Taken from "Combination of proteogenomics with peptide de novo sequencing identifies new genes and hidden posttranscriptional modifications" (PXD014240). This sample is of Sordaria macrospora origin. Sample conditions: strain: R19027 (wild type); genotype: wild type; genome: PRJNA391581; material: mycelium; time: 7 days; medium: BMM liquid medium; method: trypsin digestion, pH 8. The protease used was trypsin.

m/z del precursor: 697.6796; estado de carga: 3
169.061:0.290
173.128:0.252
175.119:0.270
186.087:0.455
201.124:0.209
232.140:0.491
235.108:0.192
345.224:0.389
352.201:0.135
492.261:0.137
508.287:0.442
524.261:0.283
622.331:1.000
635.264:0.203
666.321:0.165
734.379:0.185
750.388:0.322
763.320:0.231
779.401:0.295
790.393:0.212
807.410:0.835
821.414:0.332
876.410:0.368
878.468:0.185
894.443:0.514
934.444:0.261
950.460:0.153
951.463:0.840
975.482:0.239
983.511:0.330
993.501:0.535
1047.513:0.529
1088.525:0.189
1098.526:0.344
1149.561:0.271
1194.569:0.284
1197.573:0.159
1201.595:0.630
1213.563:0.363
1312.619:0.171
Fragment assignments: 175.119 (y1); 232.140 (y2); 345.224 (y3); 508.287 (y4); 622.331 (y5); 750.388 (y6); 807.410 (y7); 894.443 (y8); 951.463 (y9); 1098.526 (y10); 1213.563 (y11); 1312.619 (y12); 186.087 (b2); 666.321 (b6); 779.401 (b7); 878.468 (b8); 993.501 (b9); 934.444 (y9-NH3); 169.061 (b2-NH3); 975.482 (b9-H2O)
Proposed peptide: GQELTHLVDFGSGQNYLGR
Est. probability: 99%
Other contenders: none
Formula: C91H139N27O30 | Error: -0.5 ppm | Cleavages seen: 14 of 18 | Order not fixed by the main ion series: G1-Q2, E3-H6
Looks chimeric with: SIFPESLEVM[Oxidation]AR (2+), giving 201.124 (b2); 492.261 (y4); 821.414 (y7); 950.460 (y8); 1047.513 (y9)